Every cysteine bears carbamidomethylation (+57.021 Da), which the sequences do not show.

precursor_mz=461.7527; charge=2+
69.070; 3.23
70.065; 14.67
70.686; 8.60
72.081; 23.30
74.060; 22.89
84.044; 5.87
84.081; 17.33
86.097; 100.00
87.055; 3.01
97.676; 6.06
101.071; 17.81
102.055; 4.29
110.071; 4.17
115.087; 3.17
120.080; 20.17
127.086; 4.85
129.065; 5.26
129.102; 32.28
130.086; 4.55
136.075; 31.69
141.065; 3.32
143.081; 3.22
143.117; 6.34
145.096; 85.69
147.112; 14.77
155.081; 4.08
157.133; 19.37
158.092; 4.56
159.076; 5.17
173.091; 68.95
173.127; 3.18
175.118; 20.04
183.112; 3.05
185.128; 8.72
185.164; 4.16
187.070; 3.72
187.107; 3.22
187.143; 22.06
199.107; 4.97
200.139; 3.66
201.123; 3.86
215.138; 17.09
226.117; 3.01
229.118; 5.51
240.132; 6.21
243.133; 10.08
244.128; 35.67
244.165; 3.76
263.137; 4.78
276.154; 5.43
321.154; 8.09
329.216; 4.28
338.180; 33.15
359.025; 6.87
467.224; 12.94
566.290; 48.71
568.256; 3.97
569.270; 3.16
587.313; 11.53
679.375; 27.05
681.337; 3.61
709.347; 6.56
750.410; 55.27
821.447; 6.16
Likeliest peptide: TAAIVEYR
Match probability: 0.99
Mods: none; Formula: C41H67N11O13; Theoretical neutral mass: 921.4920 Da; Matched intensity: 68%; Bond coverage: 7 of 7; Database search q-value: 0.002; Neutral mass: 921.491 Da; Peptide ends: one end was not made by the enzyme; Residues whose order the peaks leave open: none
Fragment ions: 175.12 y1, 338.18 y2, 467.22 y3, 566.29 y4, 679.38 y5, 750.41 y6, 821.45 y7, 173.09 b2, 244.13 b3, 158.09 y1-NH3, 321.15 y2-NH3, 155.08 b2-H2O, 226.12 b3-H2O, 74.06 a1, 145.10 a2, 115.09 internal-AA-CO, 143.08 internal-AA, 157.13 internal-AI-CO, 185.13 internal-AI, 201.12 internal-VE-CO, 229.12 internal-VE, 72.08 Imm-V, 84.04 Imm-E-H2O, 86.10 Imm-L/I, 102.06 Imm-E, 136.08 Imm-Y

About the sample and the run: For digestion, trypsin was used. Fragmentation was carried out by HCD, with Q Exactive Plus as the instrument.